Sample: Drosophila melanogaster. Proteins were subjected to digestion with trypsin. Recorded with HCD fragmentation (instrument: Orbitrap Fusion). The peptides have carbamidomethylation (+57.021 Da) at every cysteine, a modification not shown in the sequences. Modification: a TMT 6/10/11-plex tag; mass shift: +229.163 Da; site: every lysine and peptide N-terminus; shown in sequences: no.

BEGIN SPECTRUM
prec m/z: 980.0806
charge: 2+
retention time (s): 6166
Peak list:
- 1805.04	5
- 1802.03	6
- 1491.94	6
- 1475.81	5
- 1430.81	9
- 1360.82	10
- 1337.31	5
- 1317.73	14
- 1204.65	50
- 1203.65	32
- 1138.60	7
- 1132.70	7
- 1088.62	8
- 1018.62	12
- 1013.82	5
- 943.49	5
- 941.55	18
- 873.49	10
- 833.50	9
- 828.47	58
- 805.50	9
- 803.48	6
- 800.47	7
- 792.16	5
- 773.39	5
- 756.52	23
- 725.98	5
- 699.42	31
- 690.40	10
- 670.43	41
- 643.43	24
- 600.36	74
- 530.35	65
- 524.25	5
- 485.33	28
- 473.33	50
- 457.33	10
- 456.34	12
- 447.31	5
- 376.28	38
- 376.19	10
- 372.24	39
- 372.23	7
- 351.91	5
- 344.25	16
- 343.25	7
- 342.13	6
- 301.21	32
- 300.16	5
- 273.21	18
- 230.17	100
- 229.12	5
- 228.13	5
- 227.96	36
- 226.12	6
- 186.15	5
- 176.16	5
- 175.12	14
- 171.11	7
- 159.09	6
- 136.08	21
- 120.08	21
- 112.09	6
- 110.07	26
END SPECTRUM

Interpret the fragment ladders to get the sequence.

A neutral mass of 1958.147 Da follows from the precursor at m/z 980.0806 with charge 2+.

Reading from the C-terminal end, the y series starts at water plus a proton (19.018):
y1 376.28: +357.26 = K(+229.16)
y2 473.33: +97.05 = P
y3 530.35: +57.02 = G
y4 643.43: +113.08 = L/I
y5 756.52: +113.09 = L/I
y7 1018.62: +262.10 = possibly D + F, or M + M (order not shown)
Subtract the last y ion from the whole peptide (MH+): 940.53 = a gap (residues unknown)

Here is the b series, read from the N-terminus and starting from a proton (1.007):
b1 301.21: +300.20 = A with the terminal +229.16
b2 372.24: +71.03 = A
b3 485.33: +113.09 = L/I
b4 600.36: +115.03 = D
b5 699.42: +99.06 = V
b6 828.47: +129.05 = E
b7 941.55: +113.08 = L/I
b8 1088.62: +147.07 = F
b9 1203.65: +115.03 = D

Matched peptide: AAIDVEIFDLLGPK. Calculated mass: 1958.149 Da. The mass differences alone cannot distinguish L from I.

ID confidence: 0.99
Fragment assignments:
- 120.08: imm. F
- 171.11: LG internal
- 229.12: ID internal
- 230.17: intact tag
- 273.21: a1+
- 300.16: AID internal
- 301.21: b1+
- 344.25: a2+
- 372.24: b2+
- 376.19: IFD internal
- 376.28: y1+
- 457.33: a3+
- 473.33: y2+
- 485.33: b3+
- 530.35: y3+
- 600.36: b4+
- 643.43: y4+
- 699.42: b5+
- 756.52: y5+
- 800.47: a6+
- 828.47: b6+
- 941.55: b7+
- 1018.62: y7+
- 1088.62: b8+
- 1203.65: b9+